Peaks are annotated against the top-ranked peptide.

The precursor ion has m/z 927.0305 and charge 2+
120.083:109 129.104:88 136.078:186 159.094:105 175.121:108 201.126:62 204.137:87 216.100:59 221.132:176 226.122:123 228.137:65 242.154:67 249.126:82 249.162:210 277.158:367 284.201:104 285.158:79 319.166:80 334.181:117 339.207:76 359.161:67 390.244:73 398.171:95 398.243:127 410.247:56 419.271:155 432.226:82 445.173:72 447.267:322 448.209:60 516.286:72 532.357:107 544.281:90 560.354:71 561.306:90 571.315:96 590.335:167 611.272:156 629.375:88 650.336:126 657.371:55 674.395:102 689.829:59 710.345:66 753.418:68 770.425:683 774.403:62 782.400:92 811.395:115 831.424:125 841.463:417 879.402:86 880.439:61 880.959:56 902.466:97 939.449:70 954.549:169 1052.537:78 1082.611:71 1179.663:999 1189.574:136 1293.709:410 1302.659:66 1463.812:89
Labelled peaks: 175.121 = y1, 432.226 = y3, 770.425 = y6, 841.463 = y7, 954.549 = y8, 1082.611 = y9, 1179.663 = y10, 590.335 = y10++, 1293.709 = y11, 1463.812 = y13, 277.158 = b2, 390.244 = b3, 447.267 = b4, 560.354 = b5, 674.395 = b6, 657.371 = b6-NH3, 249.162 = a2, 419.271 = a4, 532.357 = a5, 226.122 = internal-PQ, 228.137 = internal-IN, 242.154 = internal-QL, 284.201 = internal-LGI, 285.158 = internal-GIN, 334.181 = internal-YLG, 339.207 = internal-PQL, 398.243 = internal-LGIN, 410.247 = internal-PQLA, 136.078 = immonium Y
Candidate: LYLGINPQLAPQIQER, probability 0.99
Elemental formula: C84H137N23O24; Calculated mass: 1852.0207 Da; Share of listed intensity explained: 65%; Cleavages seen: 11 of 15

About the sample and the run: Experimental condition: material: bacterial cells; medium: meat simulation medium; time: exponential growth phase. Enzyme used for proteolysis: trypsin. Instrument: Q Exactive HF-X, HCD.